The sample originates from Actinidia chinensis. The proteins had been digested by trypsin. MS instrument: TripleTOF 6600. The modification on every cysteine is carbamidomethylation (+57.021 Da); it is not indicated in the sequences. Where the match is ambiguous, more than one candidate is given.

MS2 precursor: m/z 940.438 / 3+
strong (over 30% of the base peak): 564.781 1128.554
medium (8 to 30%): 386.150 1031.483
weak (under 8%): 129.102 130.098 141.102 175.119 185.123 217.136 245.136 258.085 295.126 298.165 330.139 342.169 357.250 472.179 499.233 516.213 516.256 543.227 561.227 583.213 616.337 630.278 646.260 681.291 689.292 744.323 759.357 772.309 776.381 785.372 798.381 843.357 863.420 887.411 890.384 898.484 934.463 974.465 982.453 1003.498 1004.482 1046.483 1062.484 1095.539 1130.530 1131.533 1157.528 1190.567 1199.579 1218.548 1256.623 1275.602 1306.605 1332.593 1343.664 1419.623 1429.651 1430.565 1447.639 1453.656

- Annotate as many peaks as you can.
  y1-18	129.102
a2	217.136
b2	245.136
int QSGG	330.139
y3	357.250
int PCQ	386.150
y9^2+	516.256
y10^2+	564.781
y5	616.337
b5	630.278
y6-17	759.357
y6	776.381
y7	863.420
b7	890.384
y8	934.463
y9	1031.483
y22^2+	1095.539
y10	1128.554
b9	1131.533
a10	1190.567
y11	1199.579
b10	1218.548
y12	1256.623
b11	1275.602
b12	1332.593
y13	1343.664
b13	1419.623

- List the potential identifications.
  LMPCQPYLQSGGSGSGAPPASCCVPLK (0.99)